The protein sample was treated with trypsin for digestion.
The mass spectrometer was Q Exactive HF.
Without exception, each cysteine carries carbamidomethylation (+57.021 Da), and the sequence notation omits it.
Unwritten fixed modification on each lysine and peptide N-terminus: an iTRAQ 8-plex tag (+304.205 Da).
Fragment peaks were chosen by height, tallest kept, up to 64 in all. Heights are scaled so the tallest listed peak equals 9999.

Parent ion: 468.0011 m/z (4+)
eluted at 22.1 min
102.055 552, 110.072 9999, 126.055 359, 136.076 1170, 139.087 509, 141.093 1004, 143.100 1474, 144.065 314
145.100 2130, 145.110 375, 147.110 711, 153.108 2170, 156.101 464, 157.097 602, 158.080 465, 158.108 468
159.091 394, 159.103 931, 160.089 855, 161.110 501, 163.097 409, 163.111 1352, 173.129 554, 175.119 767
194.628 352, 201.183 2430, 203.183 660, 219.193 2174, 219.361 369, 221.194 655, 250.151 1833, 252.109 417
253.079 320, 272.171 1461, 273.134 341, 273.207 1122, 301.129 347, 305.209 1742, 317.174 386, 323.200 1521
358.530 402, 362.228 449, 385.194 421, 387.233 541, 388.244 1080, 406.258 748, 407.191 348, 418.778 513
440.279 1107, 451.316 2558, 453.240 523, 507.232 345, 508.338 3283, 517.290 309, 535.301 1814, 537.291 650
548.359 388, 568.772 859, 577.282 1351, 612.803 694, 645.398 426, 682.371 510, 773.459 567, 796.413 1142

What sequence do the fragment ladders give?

The precursor at m/z 468.0011 with charge 4+ has a neutral mass of 1867.975 Da.

Reading the y ions from the C-terminus, with water plus a proton (19.018) as the start:
y1 451.316: +432.298 = K(+304.21)
y2 508.338: +57.022 = G
y3 645.398: +137.060 = H
y? 773.459: +128.061 = maybe Q, or A + G; order not shown
MH+ minus the last y ion: 1095.52 = an unread stretch

b-ion series, N-terminus onward, starting at 1.007 (a proton):
b1 406.258: +405.251 = T with the terminal +304.21
b2 535.301: +129.043 = E
b3 682.371: +147.070 = F
b4 796.413: +114.042 = N

b 796.413 plus y 773.459 differs from the neutral mass plus two protons by 300.12 = maybe H + Y, or N + W; order not shown

That gives TEFN{300.12}{128.061}HGK; these steps do not settle the rest.

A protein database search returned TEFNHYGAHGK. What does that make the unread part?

Gap 300.12 -> HY (300.122)
Gap 128.061 -> GA (128.059)
The peptide's calculated mass is 1867.979 Da.

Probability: 0.99
Annotated peaks:
  102.06 immonium E
  110.07 immonium H
  136.08 immonium Y
  252.11 internal NH
  273.13 internal HY-CO
  301.13 internal HY
  305.21 intact tag
  323.20 y3(2+)
  358.53 y7(3+)
  387.23 y5(2+)
  406.26 b1
  451.32 y1
  508.34 y2
  517.29 b2-H2O
  535.30 b2
  537.29 y7(2+)
  568.77 b7-NH3(2+)
  577.28 b7(2+)
  612.80 b8(2+)
  645.40 y3
  682.37 b3
  773.46 y5
  796.41 b4